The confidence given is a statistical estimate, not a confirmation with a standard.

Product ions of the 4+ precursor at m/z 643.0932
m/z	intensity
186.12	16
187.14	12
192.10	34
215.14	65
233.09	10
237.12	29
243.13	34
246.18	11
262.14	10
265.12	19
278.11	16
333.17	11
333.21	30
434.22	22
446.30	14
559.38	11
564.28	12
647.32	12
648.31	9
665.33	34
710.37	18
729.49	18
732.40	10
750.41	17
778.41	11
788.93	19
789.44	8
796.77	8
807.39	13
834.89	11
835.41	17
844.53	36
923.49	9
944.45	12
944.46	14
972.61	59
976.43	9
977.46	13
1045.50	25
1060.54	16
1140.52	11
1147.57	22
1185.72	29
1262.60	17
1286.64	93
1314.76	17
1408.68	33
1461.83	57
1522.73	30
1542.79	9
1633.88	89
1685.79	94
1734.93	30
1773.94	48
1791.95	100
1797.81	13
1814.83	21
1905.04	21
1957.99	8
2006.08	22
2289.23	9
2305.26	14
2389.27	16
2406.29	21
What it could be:
- [+57.0215]-YTNKTLGTGDFENVKDGLLISVK | 50%
- YTNK[+57.0215]TLGTGDFENVKDGLLISVK | 25%
Neutral mass: 2568.344 Da
Labelled peaks for the first candidate:
mz,ion
215.14,y4-NH3++
246.18,y2
333.21,y3
446.30,y4
559.38,y5
564.28,b4
647.32,b5-H2O
665.33,b5
729.49,y7
750.41,a6
778.41,b6
788.93,y14++
972.61,y9
1185.72,y11
1314.76,y12
1461.83,y13
1633.88,y15
1734.93,y16
1773.94,y17-H2O
1791.95,y17
1905.04,y18
2006.08,y19

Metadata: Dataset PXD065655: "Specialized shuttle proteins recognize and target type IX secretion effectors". Organism(s): Flavobacterium johnsoniae. Conditions of this sample: strain: CJ1827 (streptomycin-resistant derivative of ATCC 17061); material: cell lysate; medium: Casitone Yeast Extract (CYE); extract: anti-GFP co-immunoprecipitation after DSSO cross-linking. Protein digestion was performed with trypsin. These spectra were measured on Q Exactive Plus. Where isotope peaks gave a fragment's charge, it was converted to its singly charged m/z.